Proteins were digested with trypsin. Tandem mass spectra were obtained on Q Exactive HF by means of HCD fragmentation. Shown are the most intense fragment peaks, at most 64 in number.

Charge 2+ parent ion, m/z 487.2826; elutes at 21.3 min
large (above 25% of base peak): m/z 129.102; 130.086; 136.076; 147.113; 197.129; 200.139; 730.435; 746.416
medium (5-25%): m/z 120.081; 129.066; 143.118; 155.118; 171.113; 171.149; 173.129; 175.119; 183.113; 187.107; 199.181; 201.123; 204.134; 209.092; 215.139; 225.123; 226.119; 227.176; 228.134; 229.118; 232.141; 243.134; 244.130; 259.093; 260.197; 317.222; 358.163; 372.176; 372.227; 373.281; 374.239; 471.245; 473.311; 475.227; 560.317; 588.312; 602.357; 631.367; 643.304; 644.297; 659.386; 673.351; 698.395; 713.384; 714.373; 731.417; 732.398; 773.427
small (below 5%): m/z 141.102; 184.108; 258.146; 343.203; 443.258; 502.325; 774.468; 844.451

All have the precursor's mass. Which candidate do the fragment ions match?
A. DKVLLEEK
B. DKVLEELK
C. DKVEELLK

Choose C, DKVEELLK.

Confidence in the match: 0.99
Interpreted peaks: 147.11 (y_1); 260.20 (y_2); 373.28 (y_3); 502.33 (y_4); 631.37 (y_5); 730.44 (y_6); 244.13 (b_2); 343.20 (b_3); 714.37 (b_6); 129.10 (y_1-H2O); 130.09 (y_1-NH3); 226.12 (b_2-H2O); 358.16 (int VEE); 372.18 (int EEL); 471.25 (int VEEL)